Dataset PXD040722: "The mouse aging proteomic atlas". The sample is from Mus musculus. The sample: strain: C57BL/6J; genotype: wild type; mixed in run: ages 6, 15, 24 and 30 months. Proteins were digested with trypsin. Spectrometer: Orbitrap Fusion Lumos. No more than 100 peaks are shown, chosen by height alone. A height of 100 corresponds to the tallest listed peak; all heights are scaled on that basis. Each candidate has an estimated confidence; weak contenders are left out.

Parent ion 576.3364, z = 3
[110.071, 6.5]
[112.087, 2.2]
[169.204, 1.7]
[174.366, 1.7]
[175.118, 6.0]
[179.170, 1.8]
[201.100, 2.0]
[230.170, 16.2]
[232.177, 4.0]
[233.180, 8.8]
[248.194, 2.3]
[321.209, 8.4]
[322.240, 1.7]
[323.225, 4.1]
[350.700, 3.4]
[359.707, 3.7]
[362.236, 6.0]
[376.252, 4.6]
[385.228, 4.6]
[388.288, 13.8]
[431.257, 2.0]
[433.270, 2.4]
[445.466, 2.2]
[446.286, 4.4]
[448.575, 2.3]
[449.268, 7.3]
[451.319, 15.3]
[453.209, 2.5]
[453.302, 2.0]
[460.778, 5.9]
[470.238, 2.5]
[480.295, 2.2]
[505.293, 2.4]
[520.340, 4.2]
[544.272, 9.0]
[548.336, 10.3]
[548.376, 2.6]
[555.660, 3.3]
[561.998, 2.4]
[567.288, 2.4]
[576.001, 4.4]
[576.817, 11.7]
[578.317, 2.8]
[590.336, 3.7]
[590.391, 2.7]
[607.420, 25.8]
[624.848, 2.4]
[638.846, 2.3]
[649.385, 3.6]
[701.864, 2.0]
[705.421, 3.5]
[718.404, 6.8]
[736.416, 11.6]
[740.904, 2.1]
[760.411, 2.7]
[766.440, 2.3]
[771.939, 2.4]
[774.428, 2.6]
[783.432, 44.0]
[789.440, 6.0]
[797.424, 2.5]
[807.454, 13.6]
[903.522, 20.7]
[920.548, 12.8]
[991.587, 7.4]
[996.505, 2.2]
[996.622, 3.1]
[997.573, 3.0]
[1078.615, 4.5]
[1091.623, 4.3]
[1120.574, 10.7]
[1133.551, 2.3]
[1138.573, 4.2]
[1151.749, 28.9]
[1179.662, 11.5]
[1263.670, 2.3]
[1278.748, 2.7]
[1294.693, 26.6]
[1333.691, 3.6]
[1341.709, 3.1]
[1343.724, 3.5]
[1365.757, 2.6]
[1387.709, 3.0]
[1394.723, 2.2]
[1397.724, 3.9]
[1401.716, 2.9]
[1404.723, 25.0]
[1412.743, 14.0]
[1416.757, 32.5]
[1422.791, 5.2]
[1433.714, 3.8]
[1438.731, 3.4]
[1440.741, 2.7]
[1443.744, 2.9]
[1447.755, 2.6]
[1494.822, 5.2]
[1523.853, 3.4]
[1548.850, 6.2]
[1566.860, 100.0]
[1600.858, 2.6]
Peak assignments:
451.319: y1 +K(+304.21)
607.420: y2 +R
920.548: y5 +PTD
460.778: y5^2
991.587: y6 +A
1078.615: y7 +S
1179.662: y8 +T
590.336: y8^2
1365.757: y10 +SV
362.236: b1 +(+304.21)-G
449.268: b2 +S
548.336: b3 +V
649.385: b4 +T
736.416: b5 +S
807.454: b6 +A
1120.574: b9 +PTD
638.846: b10^2 +R
590.391: y2-17
705.421: y3-17
903.522: y5-17
431.257: b2-18
718.404: b5-18
789.440: b6-18
520.340: a3
470.238: internal-PTDR
112.087: immonium R-17
Ranking:
1. (+304.21)-GSVTSAPTDRK(+304.21), 0.99
Modified residues: a TMTpro tag on the N-terminus and a TMTpro tag on K11
Elemental formula: C61[13C]14H129N17[15N]4O24
Calculated monoisotopic mass: 1725.9870 Da
Share of listed intensity explained: 28%
Bond coverage: 8 of 10
From protein: RNA exonuclease 4 (Rexo4, Q6PAQ4)
Position in protein: 141-151
Residues whose order the peaks leave open: P7-D9